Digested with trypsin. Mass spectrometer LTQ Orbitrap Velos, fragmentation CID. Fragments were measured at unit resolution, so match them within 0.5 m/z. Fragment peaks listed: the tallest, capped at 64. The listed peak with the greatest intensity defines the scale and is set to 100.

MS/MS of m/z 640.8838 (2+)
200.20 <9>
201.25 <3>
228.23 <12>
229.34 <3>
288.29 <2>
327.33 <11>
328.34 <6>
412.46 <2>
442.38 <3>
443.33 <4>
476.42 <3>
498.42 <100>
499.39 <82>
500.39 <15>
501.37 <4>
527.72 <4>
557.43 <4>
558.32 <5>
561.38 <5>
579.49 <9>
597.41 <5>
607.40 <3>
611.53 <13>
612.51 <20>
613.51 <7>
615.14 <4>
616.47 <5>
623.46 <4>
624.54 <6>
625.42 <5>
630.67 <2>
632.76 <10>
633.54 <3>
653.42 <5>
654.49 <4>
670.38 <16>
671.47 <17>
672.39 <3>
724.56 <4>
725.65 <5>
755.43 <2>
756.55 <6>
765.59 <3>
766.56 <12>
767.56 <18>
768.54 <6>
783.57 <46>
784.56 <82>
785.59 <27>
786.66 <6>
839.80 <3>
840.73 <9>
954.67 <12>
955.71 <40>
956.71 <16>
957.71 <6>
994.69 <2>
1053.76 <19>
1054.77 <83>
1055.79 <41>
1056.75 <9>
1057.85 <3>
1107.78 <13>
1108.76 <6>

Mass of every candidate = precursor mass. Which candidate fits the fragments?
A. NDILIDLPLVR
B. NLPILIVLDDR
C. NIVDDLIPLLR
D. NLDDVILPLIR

Option C: NIVDDLIPLLR. Number of matched b and y ions: 1 for A, 4 for B, 14 for C and 11 for D.

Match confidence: 99%
Fragment matches: 200.20 (a2), 228.23 (b2), 288.29 (y2), 327.33 (b3), 442.38 (b4), 498.42 (y4), 557.43 (b5), 611.53 (y5), 632.76 (parent-17(2+)), 653.42 (b6-17), 670.38 (b6), 724.56 (y6), 765.59 (b7-18), 766.56 (b7-17), 783.57 (b7), 954.67 (y8), 1053.76 (y9)